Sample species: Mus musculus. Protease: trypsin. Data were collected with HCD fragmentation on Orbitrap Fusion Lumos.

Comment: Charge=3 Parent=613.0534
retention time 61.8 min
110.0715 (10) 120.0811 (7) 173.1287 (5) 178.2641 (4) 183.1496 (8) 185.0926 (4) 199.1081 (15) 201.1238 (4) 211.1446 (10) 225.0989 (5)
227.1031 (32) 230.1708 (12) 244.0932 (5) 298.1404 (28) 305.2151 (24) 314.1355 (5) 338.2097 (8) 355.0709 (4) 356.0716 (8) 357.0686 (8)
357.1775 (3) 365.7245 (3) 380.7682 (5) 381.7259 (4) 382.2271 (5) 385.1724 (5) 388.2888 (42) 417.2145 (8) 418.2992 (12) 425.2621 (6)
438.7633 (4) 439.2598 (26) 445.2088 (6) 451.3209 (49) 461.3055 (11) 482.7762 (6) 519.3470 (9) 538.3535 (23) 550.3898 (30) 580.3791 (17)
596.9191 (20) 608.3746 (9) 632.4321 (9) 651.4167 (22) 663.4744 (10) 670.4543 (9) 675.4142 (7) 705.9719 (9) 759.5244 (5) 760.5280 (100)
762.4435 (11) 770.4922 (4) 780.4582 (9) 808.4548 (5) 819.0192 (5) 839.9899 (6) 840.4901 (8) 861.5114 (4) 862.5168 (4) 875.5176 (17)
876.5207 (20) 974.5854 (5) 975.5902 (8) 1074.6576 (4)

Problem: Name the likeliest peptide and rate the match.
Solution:
  ISPEAFK(tmtpro)PLVK(tmtpro) [0.99]

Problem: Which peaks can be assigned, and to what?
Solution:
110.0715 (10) [?] 120.0811 (7) [immonium F] 173.1287 (5) [a2+] 178.2641 (4) [?] 183.1496 (8) [?] 185.0926 (4) [?] 199.1081 (15) [?] 201.1238 (4) [b2+] 211.1446 (10) [?] 225.0989 (5) [?]
227.1031 (32) [?] 230.1708 (12) [?] 244.0932 (5) [?] 298.1404 (28) [int PEA] 305.2151 (24) [cleaved tag] 314.1355 (5) [int SPE] 338.2097 (8) [?] 355.0709 (4) [?] 356.0716 (8) [?] 357.0686 (8) [?]
357.1775 (3) [?] 365.7245 (3) [?] 380.7682 (5) [y4++] 381.7259 (4) [?] 382.2271 (5) [?] 385.1724 (5) [int SPEA] 388.2888 (42) [?] 417.2145 (8) [?] 418.2992 (12) [?] 425.2621 (6) [?]
438.7633 (4) [?] 439.2598 (26) [?] 445.2088 (6) [int PEAF] 451.3209 (49) [y1+] 461.3055 (11) [?] 482.7762 (6) [?] 519.3470 (9) [?] 538.3535 (23) [?] 550.3898 (30) [y2+] 580.3791 (17) [?]
596.9191 (20) [y5++] 608.3746 (9) [?] 632.4321 (9) [?] 651.4167 (22) [int AFK(tmtpro)] 663.4744 (10) [y3+] 670.4543 (9) [y6++] 675.4142 (7) [?] 705.9719 (9) [y7++] 759.5244 (5) [?] 760.5280 (100) [y4+]
762.4435 (11) [?] 770.4922 (4) [y8++] 780.4582 (9) [int EAFK(tmtpro)] 808.4548 (5) [?] 819.0192 (5) [y9++] 839.9899 (6) [?] 840.4901 (8) [?] 861.5114 (4) [?] 862.5168 (4) [?] 875.5176 (17) [?]
876.5207 (20) [?] 974.5854 (5) [?] 975.5902 (8) [?] 1074.6576 (4) [?]

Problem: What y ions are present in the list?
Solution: y1, y2, y3, y4, y5, y6, y7, y8 and y9.